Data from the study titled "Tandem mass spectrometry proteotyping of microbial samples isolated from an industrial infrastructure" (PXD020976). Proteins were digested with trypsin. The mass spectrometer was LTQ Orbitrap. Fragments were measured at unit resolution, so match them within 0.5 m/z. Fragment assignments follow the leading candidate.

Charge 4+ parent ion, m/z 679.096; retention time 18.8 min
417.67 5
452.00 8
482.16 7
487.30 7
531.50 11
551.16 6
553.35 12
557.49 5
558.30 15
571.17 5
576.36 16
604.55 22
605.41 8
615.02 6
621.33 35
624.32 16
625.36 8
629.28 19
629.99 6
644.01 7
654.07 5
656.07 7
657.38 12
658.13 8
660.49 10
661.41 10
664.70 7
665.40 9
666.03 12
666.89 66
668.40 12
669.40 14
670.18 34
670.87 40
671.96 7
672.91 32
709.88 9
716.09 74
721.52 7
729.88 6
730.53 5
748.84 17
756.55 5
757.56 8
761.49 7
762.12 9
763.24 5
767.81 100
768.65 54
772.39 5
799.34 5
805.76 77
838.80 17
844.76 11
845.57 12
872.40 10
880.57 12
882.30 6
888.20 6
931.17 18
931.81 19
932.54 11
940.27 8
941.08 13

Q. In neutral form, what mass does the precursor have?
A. It is 2712.355 Da, since (m/z − 1.00728) × 4 gives that value.

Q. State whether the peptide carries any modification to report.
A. No modifications to list.

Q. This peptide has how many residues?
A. It has 27 residues.

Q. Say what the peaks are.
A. 482.16: y4, 553.35: y5, 624.32: y6, 625.36: y6 isotope, 656.07: y13 2+, 666.89: y20 3+, 716.09: y21 3+ or b7, 748.84: y22 3+, 767.81: y23 3+, 805.76: y24 3+, 931.17: y19 2+, 932.54: b9-H2O

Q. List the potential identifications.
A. EAVIGVFHPGDHGSTFGGNPLAAHIGR
Match confidence: 0.99